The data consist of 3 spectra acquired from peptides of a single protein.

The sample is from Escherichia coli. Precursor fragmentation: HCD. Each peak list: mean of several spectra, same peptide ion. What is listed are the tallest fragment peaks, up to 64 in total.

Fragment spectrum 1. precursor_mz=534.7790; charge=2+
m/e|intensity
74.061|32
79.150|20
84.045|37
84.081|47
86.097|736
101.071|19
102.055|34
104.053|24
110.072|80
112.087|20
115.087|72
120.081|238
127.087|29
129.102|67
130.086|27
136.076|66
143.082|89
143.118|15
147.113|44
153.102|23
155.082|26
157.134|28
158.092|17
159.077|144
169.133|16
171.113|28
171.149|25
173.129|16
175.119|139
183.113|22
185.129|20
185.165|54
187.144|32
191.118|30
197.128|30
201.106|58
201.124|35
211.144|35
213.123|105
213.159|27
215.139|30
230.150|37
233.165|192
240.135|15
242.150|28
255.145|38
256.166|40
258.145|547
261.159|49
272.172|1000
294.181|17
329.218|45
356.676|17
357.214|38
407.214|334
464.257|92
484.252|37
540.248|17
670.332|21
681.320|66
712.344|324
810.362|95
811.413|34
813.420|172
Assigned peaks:
y1	175.119
y2	272.172
y4	484.252
y6	712.344
y6++	356.676
y7	811.413
b2	159.077
b3	258.145
b4	357.214
y1-NH3	158.092
y2-NH3	255.145
b3-H2O	240.135
a1	74.061
a3	230.150
a4	329.218
VP-CO internal	169.133
VP internal	197.128
GVV internal	256.166
immonium M	104.053
immonium R-NH3	112.087
Best candidate: TGVVPMPDPR
Estimated confidence: confident
Other candidates: none close

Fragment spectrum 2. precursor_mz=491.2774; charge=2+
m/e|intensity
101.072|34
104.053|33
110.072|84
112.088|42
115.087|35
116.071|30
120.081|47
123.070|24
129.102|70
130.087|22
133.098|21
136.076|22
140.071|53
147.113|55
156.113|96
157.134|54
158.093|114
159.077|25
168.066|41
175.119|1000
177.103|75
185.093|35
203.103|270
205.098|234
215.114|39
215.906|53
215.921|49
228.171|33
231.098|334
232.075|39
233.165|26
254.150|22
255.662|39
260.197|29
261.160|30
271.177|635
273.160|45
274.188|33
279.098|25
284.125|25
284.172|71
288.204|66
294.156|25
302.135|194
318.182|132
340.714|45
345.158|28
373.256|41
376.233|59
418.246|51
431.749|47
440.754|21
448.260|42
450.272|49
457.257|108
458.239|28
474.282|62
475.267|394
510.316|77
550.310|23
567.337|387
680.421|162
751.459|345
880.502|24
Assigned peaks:
y1	175.119
y2	274.188
y3	373.256
y4	510.316
y4++	255.662
y5	567.337
y5++	284.172
y6	680.421
y6++	340.714
y7	751.459
y7++	376.233
y8	880.502
y8++	440.754
b2	231.098
b3	302.135
y1-NH3	158.093
y5-NH3	550.310
y8-H2O++	431.749
b3-H2O	284.125
a2	203.103
GHV internal	294.156
immonium H	110.072
immonium R-NH3	112.088
Best candidate: TEAIGHVVR
Estimated confidence: confident
Other candidates: none close

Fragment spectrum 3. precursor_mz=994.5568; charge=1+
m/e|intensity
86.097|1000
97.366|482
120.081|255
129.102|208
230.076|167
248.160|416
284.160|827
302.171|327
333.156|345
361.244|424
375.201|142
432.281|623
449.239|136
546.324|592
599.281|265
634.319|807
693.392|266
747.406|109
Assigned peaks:
y2	248.160
y3	361.244
y4	432.281
y5	546.324
y6	693.392
b3	302.171
b4	449.239
b6	634.319
b7	747.406
y1-H2O	129.102
FNA internal	333.156
LFN internal	375.201
immonium L/I	86.097
immonium F	120.081
Best candidate: STLFNALTK
Estimated confidence: confident
Other candidates: none close

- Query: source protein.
  Ribosome-binding ATPase YchF (ychF, P0ABU2).

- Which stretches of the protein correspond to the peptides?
  STLFNALTK (16-24), TGVVPMPDPR (41-50), TEAIGHVVR (97-105).

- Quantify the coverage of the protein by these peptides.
  Out of 363 residues, 28; that is 8%.